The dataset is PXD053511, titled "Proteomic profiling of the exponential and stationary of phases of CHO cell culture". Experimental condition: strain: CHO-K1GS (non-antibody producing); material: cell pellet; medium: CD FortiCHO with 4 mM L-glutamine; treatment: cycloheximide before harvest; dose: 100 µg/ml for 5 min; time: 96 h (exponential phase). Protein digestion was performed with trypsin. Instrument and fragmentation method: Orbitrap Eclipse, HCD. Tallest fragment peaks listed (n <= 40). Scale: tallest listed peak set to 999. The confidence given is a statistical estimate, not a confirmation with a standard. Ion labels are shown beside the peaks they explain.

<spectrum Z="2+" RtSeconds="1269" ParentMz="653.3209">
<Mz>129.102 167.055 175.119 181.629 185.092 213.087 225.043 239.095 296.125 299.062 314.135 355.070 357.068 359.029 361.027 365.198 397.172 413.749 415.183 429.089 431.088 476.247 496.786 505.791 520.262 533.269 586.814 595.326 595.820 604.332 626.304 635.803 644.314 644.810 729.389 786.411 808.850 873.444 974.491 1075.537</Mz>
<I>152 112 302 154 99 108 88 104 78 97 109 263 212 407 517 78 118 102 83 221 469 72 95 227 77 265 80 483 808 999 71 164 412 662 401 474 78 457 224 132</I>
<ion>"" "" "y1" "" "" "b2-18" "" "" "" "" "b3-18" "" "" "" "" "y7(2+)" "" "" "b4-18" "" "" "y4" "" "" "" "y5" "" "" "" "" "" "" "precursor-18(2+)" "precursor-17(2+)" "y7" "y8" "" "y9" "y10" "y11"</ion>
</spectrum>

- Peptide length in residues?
  Number of residues: 13.

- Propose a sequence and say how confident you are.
  ETTTSGPVGATER, probability 99%